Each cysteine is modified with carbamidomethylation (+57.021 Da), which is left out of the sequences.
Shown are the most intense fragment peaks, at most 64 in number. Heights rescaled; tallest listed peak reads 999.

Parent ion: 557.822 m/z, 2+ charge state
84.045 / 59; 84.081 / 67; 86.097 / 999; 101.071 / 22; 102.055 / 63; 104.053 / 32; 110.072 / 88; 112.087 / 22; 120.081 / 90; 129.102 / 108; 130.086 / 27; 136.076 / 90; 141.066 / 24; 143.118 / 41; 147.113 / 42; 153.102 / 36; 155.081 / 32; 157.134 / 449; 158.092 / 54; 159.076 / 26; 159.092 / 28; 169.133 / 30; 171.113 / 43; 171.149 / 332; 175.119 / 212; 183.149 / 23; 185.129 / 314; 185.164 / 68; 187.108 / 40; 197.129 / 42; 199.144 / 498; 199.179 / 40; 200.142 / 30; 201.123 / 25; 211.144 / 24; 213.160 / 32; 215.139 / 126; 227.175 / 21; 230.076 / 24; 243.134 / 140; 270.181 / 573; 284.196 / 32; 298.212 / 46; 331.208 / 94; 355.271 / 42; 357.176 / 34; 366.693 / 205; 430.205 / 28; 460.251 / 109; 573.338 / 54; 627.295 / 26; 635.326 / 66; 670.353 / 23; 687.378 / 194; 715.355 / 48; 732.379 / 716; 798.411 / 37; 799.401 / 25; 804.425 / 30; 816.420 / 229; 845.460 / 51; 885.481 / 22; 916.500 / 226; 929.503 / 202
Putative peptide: VVALPGFQQR
Certainty: high
Could also be: n/a
Monoisotopic mass: 1113.6295 Da; Bond coverage: 5 of 9; Source protein: Non-ribosomal peptide synthase/polyketide synthase (MXAN_4299, Q1D4E9); Location: 132-141; Protein's organism: Myxococcus xanthus; Stretches of unproven order: G6-Q9
Assigned peaks: 86.097 is Imm-L/I, 732.379 is y6, 270.181 is b3, 199.144 is b2, 157.134 is int AL-28, 171.149 is a2, 185.129 is int AL, 916.500 is y8, 175.119 is y1, 366.693 is y6(2+), 120.081 is Imm-F, 635.326 is y5, 84.045 is Imm-Q-17, 158.092 is y1-17, 845.460 is y7, 715.355 is y6-17, 171.113 is int VA, 143.118 is int VA-28, 155.081 is int PG, 284.196 is int VAL, 430.205 is int PGFQ, 211.144 is int LP, 183.149 is int LP-28, 112.087 is Imm-R-17, 101.071 is Imm-Q

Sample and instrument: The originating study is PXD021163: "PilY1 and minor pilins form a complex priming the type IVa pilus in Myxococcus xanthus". The sample under study is from Myxococcus xanthus DK 1622. Sample conditions: strain: DK1622 derivative. Peptides were produced with trypsin as the protease. Spectra were acquired on Q Exactive.